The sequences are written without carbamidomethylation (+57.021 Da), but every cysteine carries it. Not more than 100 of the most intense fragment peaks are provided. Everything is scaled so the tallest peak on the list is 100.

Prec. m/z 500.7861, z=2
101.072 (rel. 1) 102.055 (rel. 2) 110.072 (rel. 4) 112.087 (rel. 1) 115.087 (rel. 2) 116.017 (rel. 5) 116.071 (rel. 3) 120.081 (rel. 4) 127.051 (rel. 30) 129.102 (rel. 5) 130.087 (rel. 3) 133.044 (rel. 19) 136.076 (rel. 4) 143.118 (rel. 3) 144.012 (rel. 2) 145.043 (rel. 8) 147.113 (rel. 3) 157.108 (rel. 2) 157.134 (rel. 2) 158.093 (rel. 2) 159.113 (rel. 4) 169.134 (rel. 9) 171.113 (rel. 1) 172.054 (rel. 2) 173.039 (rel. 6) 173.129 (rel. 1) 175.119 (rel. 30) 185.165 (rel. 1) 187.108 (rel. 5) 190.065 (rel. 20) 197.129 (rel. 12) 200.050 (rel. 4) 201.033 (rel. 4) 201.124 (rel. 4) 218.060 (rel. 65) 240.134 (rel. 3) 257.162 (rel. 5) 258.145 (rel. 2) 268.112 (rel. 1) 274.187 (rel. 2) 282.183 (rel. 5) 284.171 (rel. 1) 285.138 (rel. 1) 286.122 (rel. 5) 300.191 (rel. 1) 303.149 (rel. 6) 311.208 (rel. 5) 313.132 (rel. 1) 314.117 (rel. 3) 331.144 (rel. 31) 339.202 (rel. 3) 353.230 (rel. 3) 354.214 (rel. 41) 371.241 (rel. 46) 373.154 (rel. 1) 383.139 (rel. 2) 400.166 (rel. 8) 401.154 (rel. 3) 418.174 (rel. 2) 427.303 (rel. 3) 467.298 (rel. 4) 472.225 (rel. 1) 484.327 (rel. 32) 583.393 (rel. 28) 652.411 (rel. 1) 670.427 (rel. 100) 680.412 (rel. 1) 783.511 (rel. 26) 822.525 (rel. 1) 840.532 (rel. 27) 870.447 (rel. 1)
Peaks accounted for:
y(1)	175.12
y(2)	274.19
y(3)	371.24
y(4)	484.33
y(5)	583.39
y(6)	670.43
y(7)	783.51
y(8)	840.53
b(2)	218.06
b(3)	331.14
b(4)	418.17
y(1)-H2O	157.11
y(1)-NH3	158.09
y(2)-NH3	257.16
y(3)-H2O	353.23
y(3)-NH3	354.21
y(4)-NH3	467.30
y(6)-H2O	652.41
y(8)-H2O	822.53
b(2)-H2O	200.05
b(3)-H2O	313.13
b(4)-H2O	400.17
a(1)	133.04
a(2)	190.07
a(3)	303.15
internal GL-CO	143.12
internal SV-CO	159.11
internal PV-CO	169.13
internal GL	171.11
internal LS-CO	173.13
internal SV	187.11
internal PV	197.13
internal LS	201.12
internal GLS-H2O	240.13
internal GLS	258.15
internal LSV-H2O	282.18
internal LSV	300.19
R-NH3 immonium	112.09
Leading candidate: CGLSVIPVR (confidence 0.99)
Modifications: only the fixed ones | Formula: C43H77N13O12S | Mass error: +4.1 ppm | Source protein: Proline--tRNA ligase (proS, A0A0B7H3D2) | Position in protein: 188-196 | Observed mass: 999.558 Da

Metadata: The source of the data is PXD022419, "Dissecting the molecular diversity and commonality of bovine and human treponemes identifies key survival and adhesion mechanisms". Proteolytic enzyme: trypsin. Data acquired on Q Exactive.